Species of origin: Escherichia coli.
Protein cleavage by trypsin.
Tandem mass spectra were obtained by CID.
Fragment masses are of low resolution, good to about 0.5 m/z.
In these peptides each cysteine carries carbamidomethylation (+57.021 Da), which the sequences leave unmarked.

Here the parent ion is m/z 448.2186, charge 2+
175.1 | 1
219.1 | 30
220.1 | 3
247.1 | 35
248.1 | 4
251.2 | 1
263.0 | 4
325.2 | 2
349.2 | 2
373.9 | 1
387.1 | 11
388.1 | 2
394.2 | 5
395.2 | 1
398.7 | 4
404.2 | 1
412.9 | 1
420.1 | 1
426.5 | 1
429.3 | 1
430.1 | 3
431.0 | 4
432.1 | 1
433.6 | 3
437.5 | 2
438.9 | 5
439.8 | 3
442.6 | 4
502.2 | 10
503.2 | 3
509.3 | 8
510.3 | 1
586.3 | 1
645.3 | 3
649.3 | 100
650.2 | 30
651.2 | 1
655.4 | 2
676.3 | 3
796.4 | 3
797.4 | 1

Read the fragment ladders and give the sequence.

Precursor m/z 448.2186, charge 2+, neutral mass 894.423 Da.

Take water plus a proton (19.018) as the start and read the y series from the C-terminus:
y1 175.1: +156.1 = R
y3 387.1: +212.0 = a gap that may be D + P, or L/I + V (this step gives no order)
y4 502.2: +115.1 = D
y5 649.3: +147.1 = F
y6 796.4: +147.1 = F
Gap between the last y ion and the whole peptide (MH+): 99.0 = V

b series, N-terminal end first, starting from the mass of a proton (1.007):
b2 247.1: +246.1 = a gap that may be D + M, or F + V, or M(+15.99) + V (this step gives no order)
b3 394.2: +147.1 = F
b4 509.3: +115.1 = D
The last b ion falls 368.1 short of MH+ minus water, which corresponds to an open gap

That gives VFFD{212.0}R; these steps do not settle the rest.

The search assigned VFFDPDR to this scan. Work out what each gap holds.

212.0: PD, 212.080 by calculation
Peptide mass: 894.424 Da (calculated).

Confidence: 98%
Assignments: 175.1: y1, 219.1: a2, 247.1: b2, 387.1: y3, 388.1: y3 isotope, 394.2: b3, 395.2: b3 isotope, 398.7: y6++, 502.2: y4, 503.2: y4 isotope, 509.3: b4, 510.3: b4 isotope, 649.3: y5, 650.2: y5 isotope, 796.4: y6, 797.4: y6 isotope